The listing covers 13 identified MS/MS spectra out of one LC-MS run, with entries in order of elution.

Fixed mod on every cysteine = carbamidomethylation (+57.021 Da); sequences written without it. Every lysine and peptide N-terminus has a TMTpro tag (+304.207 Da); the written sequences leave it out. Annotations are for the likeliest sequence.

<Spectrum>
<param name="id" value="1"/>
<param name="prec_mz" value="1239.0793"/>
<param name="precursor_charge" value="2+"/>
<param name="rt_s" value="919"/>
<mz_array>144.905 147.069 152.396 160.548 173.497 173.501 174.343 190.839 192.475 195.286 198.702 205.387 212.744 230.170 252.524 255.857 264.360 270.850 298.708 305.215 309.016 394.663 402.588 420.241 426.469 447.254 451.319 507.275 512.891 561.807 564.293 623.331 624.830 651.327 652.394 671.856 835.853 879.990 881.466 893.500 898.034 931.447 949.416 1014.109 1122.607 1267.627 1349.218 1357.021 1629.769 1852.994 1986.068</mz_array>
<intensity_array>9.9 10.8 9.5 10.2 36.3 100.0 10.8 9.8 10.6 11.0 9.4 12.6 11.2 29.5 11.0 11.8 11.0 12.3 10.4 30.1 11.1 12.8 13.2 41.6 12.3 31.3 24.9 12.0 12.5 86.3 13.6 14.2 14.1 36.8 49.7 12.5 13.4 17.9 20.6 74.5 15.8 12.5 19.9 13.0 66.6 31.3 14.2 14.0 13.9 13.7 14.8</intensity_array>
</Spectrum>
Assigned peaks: 451.319 -> y1, 652.394 -> y3, 881.466 -> y6, 420.241 -> b1, 507.275 -> b2, 564.293 -> b3, 651.327 -> b4, 623.331 -> a4, 305.215 -> intact tag
Leading candidate: DSGSPTGGDSDNTTGGDSNK 0.90

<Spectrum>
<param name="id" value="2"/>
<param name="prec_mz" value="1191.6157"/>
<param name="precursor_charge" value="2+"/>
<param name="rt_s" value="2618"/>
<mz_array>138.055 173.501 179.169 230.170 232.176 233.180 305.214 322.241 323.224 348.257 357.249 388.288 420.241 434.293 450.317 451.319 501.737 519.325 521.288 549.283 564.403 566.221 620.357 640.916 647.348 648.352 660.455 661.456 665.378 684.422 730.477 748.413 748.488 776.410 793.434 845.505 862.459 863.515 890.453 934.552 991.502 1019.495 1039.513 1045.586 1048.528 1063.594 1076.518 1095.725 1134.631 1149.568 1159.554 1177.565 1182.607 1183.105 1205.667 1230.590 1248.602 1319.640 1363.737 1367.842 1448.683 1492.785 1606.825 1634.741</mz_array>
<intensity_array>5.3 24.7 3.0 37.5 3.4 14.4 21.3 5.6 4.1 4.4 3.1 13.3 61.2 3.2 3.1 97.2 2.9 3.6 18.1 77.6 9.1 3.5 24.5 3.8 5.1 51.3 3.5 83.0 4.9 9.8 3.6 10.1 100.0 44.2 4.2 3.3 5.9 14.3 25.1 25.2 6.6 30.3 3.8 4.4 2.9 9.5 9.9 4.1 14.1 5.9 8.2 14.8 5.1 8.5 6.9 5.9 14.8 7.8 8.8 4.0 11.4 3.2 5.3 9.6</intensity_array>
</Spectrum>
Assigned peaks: 451.319 -> y1, 564.403 -> y2, 661.456 -> y3, 748.488 -> y4, 863.515 -> y5, 934.552 -> y6, 1063.594 -> y7, 1134.631 -> y8, 1205.667 -> y9, 1363.737 -> y11, 1492.785 -> y12, 1606.825 -> y13, 420.241 -> b1, 549.283 -> b2, 648.352 -> b3, 776.410 -> b4, 890.453 -> b5, 1019.495 -> b6, 1076.518 -> b7, 1177.565 -> b8, 1248.602 -> b9, 1319.640 -> b10, 1448.683 -> b11, 1634.741 -> b13, 434.293 -> y1-NH3, 730.477 -> y4-H2O, 845.505 -> y5-H2O, 1045.586 -> y7-H2O, 1159.554 -> b8-H2O, 1230.590 -> b9-H2O, 521.288 -> a2, 620.357 -> a3, 748.413 -> a4, 862.459 -> a5, 991.502 -> a6, 1048.528 -> a7, 1149.568 -> a8, 1182.607 -> precursor-H2O²⁺, 1183.105 -> precursor-NH3²⁺, 305.214 -> intact tag
Leading candidate: DEVQNEGTAAEADSPLK 0.99

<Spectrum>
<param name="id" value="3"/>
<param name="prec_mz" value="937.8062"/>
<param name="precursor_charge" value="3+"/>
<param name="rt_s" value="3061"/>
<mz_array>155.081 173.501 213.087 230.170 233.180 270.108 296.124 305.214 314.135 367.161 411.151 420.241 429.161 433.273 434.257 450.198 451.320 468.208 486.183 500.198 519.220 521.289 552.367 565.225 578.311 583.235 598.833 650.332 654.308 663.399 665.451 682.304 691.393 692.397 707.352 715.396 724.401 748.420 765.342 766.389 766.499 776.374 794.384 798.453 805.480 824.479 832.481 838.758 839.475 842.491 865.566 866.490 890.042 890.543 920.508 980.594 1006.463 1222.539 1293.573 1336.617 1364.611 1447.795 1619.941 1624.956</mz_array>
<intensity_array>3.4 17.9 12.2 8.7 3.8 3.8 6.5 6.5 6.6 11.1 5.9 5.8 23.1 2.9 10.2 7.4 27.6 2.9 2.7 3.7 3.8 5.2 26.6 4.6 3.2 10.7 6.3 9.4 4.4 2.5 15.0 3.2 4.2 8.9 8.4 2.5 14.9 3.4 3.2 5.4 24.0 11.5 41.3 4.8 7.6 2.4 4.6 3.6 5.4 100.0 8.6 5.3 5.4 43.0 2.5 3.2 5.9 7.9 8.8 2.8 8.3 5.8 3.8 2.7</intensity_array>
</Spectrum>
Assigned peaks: 451.320 -> y1, 552.367 -> y2, 665.451 -> y3, 766.499 -> y4, 865.566 -> y5, 980.594 -> y6, 598.833 -> y8²⁺, 1447.795 -> y11, 724.401 -> y11²⁺, 434.257 -> b1, 521.289 -> b2, 650.332 -> b3, 707.352 -> b4, 794.384 -> b5, 1006.463 -> b7, 1222.539 -> b9, 1293.573 -> b10, 1364.611 -> b11, 715.396 -> y11-H2O²⁺, 776.374 -> b5-H2O, 766.389 -> a5, 1336.617 -> a11, 270.108 -> int GPD, 296.124 -> int PDT-H2O, 314.135 -> int PDT, 367.161 -> int PGPD, 429.161 -> int PDTD, 468.208 -> int PGPDT, 500.198 -> int PDTDA, 583.235 -> int PGPDTD, 305.214 -> intact tag
Leading candidate: ESEGSPDTDAAPGPDTDVTLTK 0.99

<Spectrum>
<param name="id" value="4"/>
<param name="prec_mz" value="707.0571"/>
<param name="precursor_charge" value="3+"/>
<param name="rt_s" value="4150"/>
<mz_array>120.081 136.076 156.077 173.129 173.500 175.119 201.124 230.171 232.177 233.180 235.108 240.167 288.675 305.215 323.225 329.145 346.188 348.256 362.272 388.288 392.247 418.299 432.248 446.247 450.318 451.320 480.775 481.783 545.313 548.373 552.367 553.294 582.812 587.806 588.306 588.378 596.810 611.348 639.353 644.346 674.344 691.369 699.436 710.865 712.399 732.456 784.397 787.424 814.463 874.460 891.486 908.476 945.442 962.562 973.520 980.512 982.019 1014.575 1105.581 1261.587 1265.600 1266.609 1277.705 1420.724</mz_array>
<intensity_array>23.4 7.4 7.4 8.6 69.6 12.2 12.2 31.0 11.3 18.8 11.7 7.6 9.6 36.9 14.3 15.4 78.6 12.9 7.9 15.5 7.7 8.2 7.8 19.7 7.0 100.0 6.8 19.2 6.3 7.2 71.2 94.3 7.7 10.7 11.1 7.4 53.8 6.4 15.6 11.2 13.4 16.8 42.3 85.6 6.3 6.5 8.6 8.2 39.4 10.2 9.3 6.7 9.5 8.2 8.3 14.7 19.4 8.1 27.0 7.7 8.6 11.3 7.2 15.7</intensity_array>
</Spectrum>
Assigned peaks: 451.320 -> y1, 552.367 -> y2, 699.436 -> y3, 814.463 -> y4, 1014.575 -> y6, 288.675 -> b2²⁺, 691.369 -> b3, 346.188 -> b3²⁺, 891.486 -> b5, 446.247 -> b5²⁺, 1105.581 -> b7, 553.294 -> b7²⁺, 596.810 -> b8²⁺, 1420.724 -> b10, 710.865 -> b10²⁺, 784.397 -> b11²⁺, 674.344 -> b3-NH3, 787.424 -> b4-NH3, 874.460 -> b5-NH3, 973.520 -> b6-NH3, 587.806 -> b8-H2O²⁺, 644.346 -> b9-H2O²⁺, 173.129 -> int IS-CO, 201.124 -> int IS, 120.081 -> imm. F, 305.215 -> intact tag, 588.306 -> b8-H2O²⁺ M+1
Leading candidate: RDDISVDSLDFTK 0.99

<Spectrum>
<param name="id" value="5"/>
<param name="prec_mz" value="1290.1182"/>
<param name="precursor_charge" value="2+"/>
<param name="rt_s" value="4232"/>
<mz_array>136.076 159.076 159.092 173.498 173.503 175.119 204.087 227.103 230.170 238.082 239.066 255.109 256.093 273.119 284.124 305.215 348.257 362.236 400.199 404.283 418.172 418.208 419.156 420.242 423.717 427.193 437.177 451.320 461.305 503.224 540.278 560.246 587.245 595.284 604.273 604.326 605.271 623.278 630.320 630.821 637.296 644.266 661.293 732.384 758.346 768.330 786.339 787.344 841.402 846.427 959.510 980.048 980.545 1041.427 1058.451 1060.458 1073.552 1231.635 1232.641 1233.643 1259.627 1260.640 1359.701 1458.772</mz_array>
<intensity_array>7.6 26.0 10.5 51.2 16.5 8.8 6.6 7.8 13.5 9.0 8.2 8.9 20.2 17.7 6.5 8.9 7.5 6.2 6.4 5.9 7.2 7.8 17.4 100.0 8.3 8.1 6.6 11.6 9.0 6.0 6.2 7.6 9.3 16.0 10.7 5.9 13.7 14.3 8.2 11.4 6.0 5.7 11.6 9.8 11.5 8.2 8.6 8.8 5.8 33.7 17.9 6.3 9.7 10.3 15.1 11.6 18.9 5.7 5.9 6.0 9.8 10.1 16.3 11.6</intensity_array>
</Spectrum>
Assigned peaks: 420.242 -> b1, 604.326 -> b3, 732.384 -> b4, 846.427 -> b5, 959.510 -> b6, 1073.552 -> b7, 1259.627 -> b8, 159.076 -> y2-CH4SO, 273.119 -> y3-CH4SO, 604.273 -> y6-CH4SO, 661.293 -> y7-CH4SO, 1058.451 -> y12-CH4SO, 1231.635 -> a8, 284.124 -> int PEG, 400.199 -> int NWV, 427.193 -> int PSQN, 503.224 -> int PAYNG, 540.278 -> int PSQNI, 136.076 -> imm. Y, 159.092 -> imm. W, 305.215 -> intact tag, 1232.641 -> a8 M+1, 1233.643 -> a8 M+2, 1260.640 -> b8 M+1
Leading candidate: DPSQNINWVVPEGGGGPAYNGM[+15.9949] 0.85

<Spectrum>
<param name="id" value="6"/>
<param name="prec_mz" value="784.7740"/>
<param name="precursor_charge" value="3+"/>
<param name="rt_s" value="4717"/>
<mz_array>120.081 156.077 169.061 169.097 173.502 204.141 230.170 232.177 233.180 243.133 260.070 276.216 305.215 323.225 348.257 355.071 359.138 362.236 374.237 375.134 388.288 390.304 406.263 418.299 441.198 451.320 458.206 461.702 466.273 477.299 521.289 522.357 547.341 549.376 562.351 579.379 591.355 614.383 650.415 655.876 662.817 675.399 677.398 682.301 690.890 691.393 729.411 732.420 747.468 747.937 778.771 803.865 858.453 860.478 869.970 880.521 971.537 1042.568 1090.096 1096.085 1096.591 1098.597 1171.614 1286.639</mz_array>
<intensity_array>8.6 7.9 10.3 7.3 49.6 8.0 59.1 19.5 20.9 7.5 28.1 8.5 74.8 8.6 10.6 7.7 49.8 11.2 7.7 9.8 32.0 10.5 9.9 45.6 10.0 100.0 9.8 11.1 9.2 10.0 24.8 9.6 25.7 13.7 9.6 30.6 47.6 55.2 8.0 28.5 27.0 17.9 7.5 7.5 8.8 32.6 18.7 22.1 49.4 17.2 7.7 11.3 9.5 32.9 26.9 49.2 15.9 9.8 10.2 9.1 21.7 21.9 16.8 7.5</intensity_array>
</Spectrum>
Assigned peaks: 451.320 -> y1, 614.383 -> y2, 729.411 -> y3, 858.453 -> y4, 971.537 -> y5, 1042.568 -> y6, 1171.614 -> y7, 1286.639 -> y8, 406.263 -> b1, 521.289 -> b2, 477.299 -> b3²⁺, 591.355 -> b5²⁺, 655.876 -> b6²⁺, 691.393 -> b7²⁺, 747.937 -> b8²⁺, 869.970 -> b10²⁺, 778.771 -> precursor-H2O³⁺, 305.215 -> intact tag
Leading candidate: TDKLDEALEDYK 0.99

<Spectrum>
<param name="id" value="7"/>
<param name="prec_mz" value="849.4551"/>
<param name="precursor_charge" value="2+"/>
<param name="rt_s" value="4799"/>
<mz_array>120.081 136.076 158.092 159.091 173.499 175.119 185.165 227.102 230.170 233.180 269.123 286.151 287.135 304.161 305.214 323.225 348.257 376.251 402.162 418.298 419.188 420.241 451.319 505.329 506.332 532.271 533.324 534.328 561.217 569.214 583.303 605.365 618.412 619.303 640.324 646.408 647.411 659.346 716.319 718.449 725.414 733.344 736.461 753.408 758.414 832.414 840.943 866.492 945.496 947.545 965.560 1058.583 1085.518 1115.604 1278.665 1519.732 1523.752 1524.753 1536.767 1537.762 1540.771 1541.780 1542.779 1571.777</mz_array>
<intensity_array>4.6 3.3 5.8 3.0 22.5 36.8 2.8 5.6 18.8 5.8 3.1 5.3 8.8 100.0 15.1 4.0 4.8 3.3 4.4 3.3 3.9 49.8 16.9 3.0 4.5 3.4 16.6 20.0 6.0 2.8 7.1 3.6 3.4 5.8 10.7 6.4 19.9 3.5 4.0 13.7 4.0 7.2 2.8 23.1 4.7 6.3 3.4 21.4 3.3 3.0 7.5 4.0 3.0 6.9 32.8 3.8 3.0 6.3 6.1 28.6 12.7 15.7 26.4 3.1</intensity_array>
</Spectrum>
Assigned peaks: 175.119 -> y1, 304.161 -> y2, 419.188 -> y3, 532.271 -> y4, 619.303 -> y5, 733.344 -> y6, 832.414 -> y7, 945.496 -> y8, 1058.583 -> y9, 1115.604 -> y10, 1278.665 -> y11, 420.241 -> b1, 583.303 -> b2, 640.324 -> b3, 753.408 -> b4, 866.492 -> b5, 965.560 -> b6, 158.092 -> y1-NH3, 286.151 -> y2-H2O, 287.135 -> y2-NH3, 402.162 -> y3-NH3, 716.319 -> y6-NH3, 947.545 -> b6-H2O, 725.414 -> a4, 840.943 -> precursor-NH3²⁺, 136.076 -> imm. Y, 305.214 -> intact tag
Leading candidate: DYGLLVNSLDER 0.99

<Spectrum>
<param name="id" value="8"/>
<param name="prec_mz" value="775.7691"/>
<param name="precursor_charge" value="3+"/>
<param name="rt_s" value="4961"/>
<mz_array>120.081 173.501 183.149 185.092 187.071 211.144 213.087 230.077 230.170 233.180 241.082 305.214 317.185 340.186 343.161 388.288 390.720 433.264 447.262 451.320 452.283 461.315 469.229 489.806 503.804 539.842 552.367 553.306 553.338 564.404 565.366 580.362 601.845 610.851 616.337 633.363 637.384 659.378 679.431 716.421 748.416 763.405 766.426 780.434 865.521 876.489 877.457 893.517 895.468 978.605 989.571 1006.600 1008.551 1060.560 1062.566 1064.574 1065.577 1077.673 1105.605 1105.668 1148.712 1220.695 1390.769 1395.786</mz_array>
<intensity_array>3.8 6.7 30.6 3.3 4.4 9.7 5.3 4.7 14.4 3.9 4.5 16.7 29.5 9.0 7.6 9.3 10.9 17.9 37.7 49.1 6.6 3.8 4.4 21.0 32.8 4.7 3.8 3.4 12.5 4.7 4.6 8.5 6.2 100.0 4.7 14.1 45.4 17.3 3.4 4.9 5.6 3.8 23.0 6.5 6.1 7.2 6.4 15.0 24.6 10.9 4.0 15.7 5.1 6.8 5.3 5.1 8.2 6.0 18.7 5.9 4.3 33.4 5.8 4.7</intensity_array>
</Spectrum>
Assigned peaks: 451.320 -> y1, 580.362 -> y2, 637.384 -> y3, 766.426 -> y4, 895.468 -> y5, 1008.551 -> y6, 1105.605 -> y7, 553.306 -> y7²⁺, 461.315 -> b1, 633.363 -> b3, 317.185 -> b3²⁺, 780.434 -> b4, 390.720 -> b4²⁺, 893.517 -> b5, 447.262 -> b5²⁺, 1006.600 -> b6, 503.804 -> b6²⁺, 1105.668 -> b7, 553.338 -> b7²⁺, 1220.695 -> b8, 610.851 -> b8²⁺, 659.378 -> b9²⁺, 748.416 -> y4-H2O, 877.457 -> y5-H2O, 616.337 -> b3-NH3, 763.405 -> b4-NH3, 876.489 -> b5-NH3, 989.571 -> b6-NH3, 601.845 -> b8-H2O²⁺, 865.521 -> a5, 978.605 -> a6, 1077.673 -> a7, 183.149 -> int PI-CO, 185.092 -> int DP-CO, 187.071 -> int EG, 211.144 -> int PI, 213.087 -> int DP, 340.186 -> int PIE, 469.229 -> int PIEE, 120.081 -> imm. F, 305.214 -> intact tag
Leading candidate: RGDFLIVDPIEEGEK 0.99

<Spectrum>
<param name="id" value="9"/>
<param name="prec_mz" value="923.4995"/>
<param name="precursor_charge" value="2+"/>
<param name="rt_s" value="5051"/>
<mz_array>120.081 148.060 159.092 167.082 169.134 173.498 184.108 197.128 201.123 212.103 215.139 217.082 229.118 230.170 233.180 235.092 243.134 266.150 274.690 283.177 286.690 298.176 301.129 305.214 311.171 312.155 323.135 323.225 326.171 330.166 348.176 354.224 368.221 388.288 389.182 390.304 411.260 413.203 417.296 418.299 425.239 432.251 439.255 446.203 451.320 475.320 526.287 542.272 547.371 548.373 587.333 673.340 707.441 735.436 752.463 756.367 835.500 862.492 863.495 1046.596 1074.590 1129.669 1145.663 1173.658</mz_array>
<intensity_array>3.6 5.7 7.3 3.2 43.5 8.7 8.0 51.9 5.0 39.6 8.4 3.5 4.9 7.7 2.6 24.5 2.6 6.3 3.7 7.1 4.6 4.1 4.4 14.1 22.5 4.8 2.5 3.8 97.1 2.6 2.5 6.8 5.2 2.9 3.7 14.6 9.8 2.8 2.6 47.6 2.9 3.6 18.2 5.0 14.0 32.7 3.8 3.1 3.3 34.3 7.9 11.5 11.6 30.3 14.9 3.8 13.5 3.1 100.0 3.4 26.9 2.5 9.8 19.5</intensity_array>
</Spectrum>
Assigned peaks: 148.060 -> y1, 235.092 -> y2, 348.176 -> y3, 673.340 -> y6, 418.299 -> b1, 475.320 -> b2, 735.436 -> b4, 863.495 -> b5, 1074.590 -> b7, 1173.658 -> b8, 217.082 -> y2-H2O, 330.166 -> y3-H2O, 390.304 -> a1, 707.441 -> a4, 835.500 -> a5, 1046.596 -> a7, 1145.663 -> a8, 311.171 -> int PNV, 326.171 -> int PVE, 389.182 -> int PYQ, 425.239 -> int VPVE, 439.255 -> int PVEI, 446.203 -> int GPYQ, 526.287 -> int PVEIS, 305.214 -> intact tag
Leading candidate: IGPYQPNVPVEISE 0.99

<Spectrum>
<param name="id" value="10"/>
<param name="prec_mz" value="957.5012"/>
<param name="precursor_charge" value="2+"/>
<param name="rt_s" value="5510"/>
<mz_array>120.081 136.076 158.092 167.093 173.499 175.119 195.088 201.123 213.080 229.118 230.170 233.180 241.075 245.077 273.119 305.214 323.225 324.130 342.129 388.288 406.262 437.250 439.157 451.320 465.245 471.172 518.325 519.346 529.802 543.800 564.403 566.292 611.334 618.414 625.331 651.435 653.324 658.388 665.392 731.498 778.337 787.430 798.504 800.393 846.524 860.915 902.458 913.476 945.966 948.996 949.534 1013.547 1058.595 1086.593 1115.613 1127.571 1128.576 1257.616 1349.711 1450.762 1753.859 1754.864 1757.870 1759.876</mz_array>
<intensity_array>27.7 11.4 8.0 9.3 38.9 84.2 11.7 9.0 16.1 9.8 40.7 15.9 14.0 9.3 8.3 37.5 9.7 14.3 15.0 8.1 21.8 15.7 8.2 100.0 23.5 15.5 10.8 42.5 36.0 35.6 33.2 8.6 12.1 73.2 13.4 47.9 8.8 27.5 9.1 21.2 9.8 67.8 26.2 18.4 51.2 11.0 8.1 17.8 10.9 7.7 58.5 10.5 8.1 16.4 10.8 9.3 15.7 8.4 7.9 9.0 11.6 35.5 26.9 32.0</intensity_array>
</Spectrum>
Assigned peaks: 175.119 -> y1, 658.388 -> y6, 787.430 -> y7, 902.458 -> y8, 465.245 -> b1, 566.292 -> b2, 653.324 -> b3, 800.393 -> b4, 913.476 -> b5, 1127.571 -> b7, 158.092 -> y1-NH3, 273.119 -> y2-NH3, 437.250 -> a1, 625.331 -> a3, 948.996 -> precursor-NH3²⁺, 120.081 -> imm. F, 305.214 -> intact tag
Leading candidate: CTSFLVDELGVVDR 0.99

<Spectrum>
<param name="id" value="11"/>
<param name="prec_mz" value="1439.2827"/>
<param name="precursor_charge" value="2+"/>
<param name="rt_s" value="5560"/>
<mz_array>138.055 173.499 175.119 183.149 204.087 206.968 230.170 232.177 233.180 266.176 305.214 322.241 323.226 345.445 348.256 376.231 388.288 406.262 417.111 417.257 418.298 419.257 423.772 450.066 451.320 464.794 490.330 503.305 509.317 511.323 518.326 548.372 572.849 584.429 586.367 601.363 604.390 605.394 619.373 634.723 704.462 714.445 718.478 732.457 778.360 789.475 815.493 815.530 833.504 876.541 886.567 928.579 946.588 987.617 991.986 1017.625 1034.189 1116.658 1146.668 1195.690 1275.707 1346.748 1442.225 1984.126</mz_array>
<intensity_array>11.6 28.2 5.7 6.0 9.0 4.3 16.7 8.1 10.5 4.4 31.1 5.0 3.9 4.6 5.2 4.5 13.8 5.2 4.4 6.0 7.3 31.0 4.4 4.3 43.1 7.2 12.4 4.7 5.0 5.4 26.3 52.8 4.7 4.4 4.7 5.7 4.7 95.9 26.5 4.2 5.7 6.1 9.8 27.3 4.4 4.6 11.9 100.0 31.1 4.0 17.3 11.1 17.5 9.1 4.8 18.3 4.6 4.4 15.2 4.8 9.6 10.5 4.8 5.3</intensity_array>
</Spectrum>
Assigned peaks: 451.320 -> y1, 548.372 -> y2, 605.394 -> y3, 718.478 -> y4, 815.530 -> y5, 886.567 -> y6, 987.617 -> y7, 1116.658 -> y8, 419.257 -> b1, 518.326 -> b2, 619.373 -> b3, 732.457 -> b4, 833.504 -> b5, 946.588 -> b6, 1017.625 -> b7, 1146.668 -> b8, 1275.707 -> b9, 1346.748 -> b10, 601.363 -> b3-H2O, 714.445 -> b4-H2O, 815.493 -> b5-H2O, 928.579 -> b6-H2O, 490.330 -> a2, 704.462 -> a4, 305.214 -> intact tag
Leading candidate: NVTLTLAEEASQEAETAPLGPK 0.99

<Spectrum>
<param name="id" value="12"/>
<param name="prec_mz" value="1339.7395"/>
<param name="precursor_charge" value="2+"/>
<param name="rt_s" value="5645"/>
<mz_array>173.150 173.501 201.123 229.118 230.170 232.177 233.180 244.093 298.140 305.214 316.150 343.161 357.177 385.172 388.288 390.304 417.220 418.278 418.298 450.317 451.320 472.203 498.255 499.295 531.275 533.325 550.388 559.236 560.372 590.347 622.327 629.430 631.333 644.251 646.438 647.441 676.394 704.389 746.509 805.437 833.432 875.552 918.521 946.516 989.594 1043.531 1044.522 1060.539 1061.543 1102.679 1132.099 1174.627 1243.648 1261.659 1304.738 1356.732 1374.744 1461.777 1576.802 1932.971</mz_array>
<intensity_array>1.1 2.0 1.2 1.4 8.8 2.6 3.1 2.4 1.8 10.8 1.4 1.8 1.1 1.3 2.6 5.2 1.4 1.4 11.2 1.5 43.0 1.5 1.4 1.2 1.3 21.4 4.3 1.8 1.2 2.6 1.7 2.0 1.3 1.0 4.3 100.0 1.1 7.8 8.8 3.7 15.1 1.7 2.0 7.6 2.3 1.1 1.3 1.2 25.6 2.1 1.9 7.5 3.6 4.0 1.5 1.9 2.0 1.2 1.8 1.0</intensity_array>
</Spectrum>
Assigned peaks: 451.320 -> y1, 550.388 -> y2, 647.441 -> y3, 746.509 -> y4, 875.552 -> y5, 989.594 -> y6, 1102.679 -> y7, 1304.738 -> y9, 418.298 -> b1, 533.325 -> b2, 590.347 -> b3, 704.389 -> b4, 833.432 -> b5, 946.516 -> b6, 1061.543 -> b7, 1174.627 -> b8, 1261.659 -> b9, 1374.744 -> b10, 1461.777 -> b11, 1576.802 -> b12, 1932.971 -> b15, 629.430 -> y3-H2O, 1043.531 -> b7-H2O, 1044.522 -> b7-NH3, 1243.648 -> b9-H2O, 1356.732 -> b10-H2O, 390.304 -> a1, 676.394 -> a4, 805.437 -> a5, 918.521 -> a6, 201.123 -> int LS, 229.118 -> int LD, 244.093 -> int NE, 298.140 -> int DLS-H2O, 316.150 -> int DLS, 343.161 -> int DLN, 357.177 -> int NEL, 472.203 -> int NELD, 305.214 -> intact tag
Leading candidate: LDGNELDLSLSDLNEVPVK 0.99

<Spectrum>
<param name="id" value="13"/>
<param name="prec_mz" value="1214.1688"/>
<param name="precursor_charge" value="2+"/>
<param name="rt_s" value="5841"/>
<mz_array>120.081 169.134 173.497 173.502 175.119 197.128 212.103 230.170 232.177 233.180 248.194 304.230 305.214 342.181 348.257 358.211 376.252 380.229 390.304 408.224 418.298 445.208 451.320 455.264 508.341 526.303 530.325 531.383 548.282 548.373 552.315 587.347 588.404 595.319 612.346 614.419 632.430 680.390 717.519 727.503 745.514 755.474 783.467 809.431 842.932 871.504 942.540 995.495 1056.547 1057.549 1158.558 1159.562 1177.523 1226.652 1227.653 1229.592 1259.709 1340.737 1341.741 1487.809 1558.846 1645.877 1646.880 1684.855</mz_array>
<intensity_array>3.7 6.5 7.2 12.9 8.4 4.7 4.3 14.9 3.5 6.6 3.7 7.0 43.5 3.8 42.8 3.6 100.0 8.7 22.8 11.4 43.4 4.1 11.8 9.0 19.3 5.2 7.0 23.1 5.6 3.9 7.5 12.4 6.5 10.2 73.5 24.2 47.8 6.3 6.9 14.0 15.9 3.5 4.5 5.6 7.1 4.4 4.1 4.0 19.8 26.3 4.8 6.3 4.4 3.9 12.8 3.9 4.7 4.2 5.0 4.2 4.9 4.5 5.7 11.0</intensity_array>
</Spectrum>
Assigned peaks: 175.119 -> y1, 612.346 -> y6, 1056.547 -> y10, 1226.652 -> y12, 376.252 -> b1, 530.325 -> b3, 587.347 -> b4, 783.467 -> b6, 595.319 -> y6-NH3, 348.257 -> a1, 755.474 -> a6, 212.103 -> int PGG, 358.211 -> int IPF, 408.224 -> int PGGPV, 445.208 -> int PFAE, 120.081 -> imm. F, 305.214 -> intact tag
Leading candidate: APGGPVSAFLGIPFAEPPVGSR 0.90

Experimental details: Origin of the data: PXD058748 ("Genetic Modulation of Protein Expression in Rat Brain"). The origin of the sample is Rattus norvegicus. Sample conditions: material: whole brain. Cleavage enzyme: trypsin. Acquired on Orbitrap Fusion with HCD.